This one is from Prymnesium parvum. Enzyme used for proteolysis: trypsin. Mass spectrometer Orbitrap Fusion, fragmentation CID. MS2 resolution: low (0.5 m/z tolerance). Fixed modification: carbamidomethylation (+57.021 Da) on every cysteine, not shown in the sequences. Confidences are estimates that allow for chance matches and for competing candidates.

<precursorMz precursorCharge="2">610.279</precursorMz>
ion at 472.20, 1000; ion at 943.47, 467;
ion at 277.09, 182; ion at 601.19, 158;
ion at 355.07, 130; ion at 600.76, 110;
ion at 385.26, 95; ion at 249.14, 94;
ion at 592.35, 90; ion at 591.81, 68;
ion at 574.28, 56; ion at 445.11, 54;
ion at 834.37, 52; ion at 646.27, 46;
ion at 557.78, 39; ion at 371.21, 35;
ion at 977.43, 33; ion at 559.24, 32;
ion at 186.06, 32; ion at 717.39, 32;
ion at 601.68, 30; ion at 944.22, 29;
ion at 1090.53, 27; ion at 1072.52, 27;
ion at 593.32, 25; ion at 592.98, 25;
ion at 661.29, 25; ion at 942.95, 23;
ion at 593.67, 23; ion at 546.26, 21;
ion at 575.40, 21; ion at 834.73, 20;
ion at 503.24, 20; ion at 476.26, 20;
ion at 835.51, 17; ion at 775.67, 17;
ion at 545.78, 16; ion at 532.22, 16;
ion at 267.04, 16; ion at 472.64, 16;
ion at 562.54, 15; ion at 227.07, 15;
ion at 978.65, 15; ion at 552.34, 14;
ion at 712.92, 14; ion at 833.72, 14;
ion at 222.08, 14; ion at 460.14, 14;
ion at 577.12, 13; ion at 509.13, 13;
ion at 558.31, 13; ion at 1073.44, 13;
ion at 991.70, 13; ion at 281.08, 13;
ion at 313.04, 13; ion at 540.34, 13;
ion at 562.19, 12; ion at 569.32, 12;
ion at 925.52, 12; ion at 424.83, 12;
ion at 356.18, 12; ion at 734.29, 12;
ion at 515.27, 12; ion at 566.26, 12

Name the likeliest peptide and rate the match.
- FEPEASNPSNK - 99%

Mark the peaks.
| m/z | ion |
|---|---|
| 249.14 | a2 |
| 277.09 | b2 |
| 445.11 | y4 |
| 472.20 | y9(2+) |
| 503.24 | b4 |
| 546.26 | a5 |
| 559.24 | y5 |
| 574.28 | b5 |
| 575.40 | b5 13C |
| 601.19 | precursor-H2O(2+) |
| 646.27 | y6 |
| 661.29 | b6 |
| 717.39 | y7 |
| 943.47 | y9 |
| 1072.52 | y10 |

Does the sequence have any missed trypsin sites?
Zero.